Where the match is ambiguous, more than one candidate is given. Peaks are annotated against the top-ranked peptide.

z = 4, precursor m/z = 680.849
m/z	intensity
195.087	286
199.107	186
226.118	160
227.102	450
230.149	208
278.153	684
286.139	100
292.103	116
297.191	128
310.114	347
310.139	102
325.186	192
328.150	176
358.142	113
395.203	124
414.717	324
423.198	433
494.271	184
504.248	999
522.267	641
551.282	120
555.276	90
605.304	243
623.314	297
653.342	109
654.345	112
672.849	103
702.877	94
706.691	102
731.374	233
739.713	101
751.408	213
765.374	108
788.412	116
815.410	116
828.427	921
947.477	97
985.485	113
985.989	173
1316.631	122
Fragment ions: 278.153: y2 +MK, 504.248: y4 +PE, 731.374: y7 +GAV, 828.427: y8 +P, 414.717: y8²⁺, 1316.631: y12, 765.374: y14²⁺ +NV, 985.485: y18²⁺, 195.087: b2 +HG, 310.114: b3 +D, 423.198: b4 +L, 522.267: b5 +V, 623.314: b6 +T, 751.408: b7 +K, 653.342: b12²⁺, 702.877: b13²⁺ +V, 706.691: b20³⁺, 739.713: b21³⁺ +V, 947.477: y9-H2O, 292.103: b3-H2O, 605.304: b6-H2O, 395.203: a4, 494.271: a5, 199.107: internal-PE-CO, 226.118: internal-PGA, 227.102: internal-PE, 230.149: internal-TK, 286.139: internal-GDL, 310.139: internal-PET-H2O, 325.186: internal-PGAV, 328.150: internal-PET, 358.142: internal-PEM, 551.282: internal-PGAVPE, 555.276: internal-PETLN, 654.345: internal-PETLNV, 985.989: y18²⁺ 13C
Match: HGDLVTKPETLNVTSYHPGAVPEMK [very high]
Molecular formula: C120H190N32O38S | Share of listed intensity explained: 95% | Source protein: 5,10-methenyltetrahydromethanopterin hydrogenase (hmd, O27211) | Residues: 187-211

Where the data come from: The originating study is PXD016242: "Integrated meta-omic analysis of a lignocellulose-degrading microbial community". Sample details: organism: SEM1b microbial consortium (Ruminiclostridium thermocellum, Coprothermobacter proteolyticus, Methanothermobacter thermautotrophicus and others); material: cells from culture; medium: spruce cellulose medium; time: 13 h. Proteolysis: trypsin. For these measurements the instrument was Q Exactive and fragmentation was done by HCD.